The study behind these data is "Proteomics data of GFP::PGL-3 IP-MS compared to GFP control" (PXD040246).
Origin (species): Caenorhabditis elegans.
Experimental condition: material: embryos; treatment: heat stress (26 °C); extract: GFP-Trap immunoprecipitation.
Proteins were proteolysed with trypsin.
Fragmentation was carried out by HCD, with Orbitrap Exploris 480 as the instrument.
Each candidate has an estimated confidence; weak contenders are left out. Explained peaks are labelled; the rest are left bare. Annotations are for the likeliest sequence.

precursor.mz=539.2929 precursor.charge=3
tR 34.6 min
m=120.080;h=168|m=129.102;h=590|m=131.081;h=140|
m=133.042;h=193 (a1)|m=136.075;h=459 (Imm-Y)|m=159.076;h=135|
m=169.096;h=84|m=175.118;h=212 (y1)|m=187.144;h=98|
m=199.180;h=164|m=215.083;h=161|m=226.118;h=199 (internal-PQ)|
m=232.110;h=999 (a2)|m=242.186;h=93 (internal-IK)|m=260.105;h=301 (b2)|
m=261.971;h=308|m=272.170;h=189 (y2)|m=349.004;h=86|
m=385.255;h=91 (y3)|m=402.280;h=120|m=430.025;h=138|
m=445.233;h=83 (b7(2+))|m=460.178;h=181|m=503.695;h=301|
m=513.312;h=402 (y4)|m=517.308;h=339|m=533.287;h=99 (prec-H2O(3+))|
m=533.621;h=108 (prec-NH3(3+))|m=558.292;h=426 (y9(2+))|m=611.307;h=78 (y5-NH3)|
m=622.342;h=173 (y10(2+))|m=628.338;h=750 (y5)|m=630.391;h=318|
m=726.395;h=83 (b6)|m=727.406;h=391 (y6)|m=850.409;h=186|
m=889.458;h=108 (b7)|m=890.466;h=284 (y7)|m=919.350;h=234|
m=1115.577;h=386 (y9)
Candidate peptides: {"C(+57.02)VIKPQYVDQIPR": 0.99}
Modified residues: carbamidomethylation on C1
Calculated monoisotopic mass: 1614.8552 Da
Explained intensity: 62%
Protein's organism: Caenorhabditis elegans
Order taken from the database: C1-V2, P5-Q6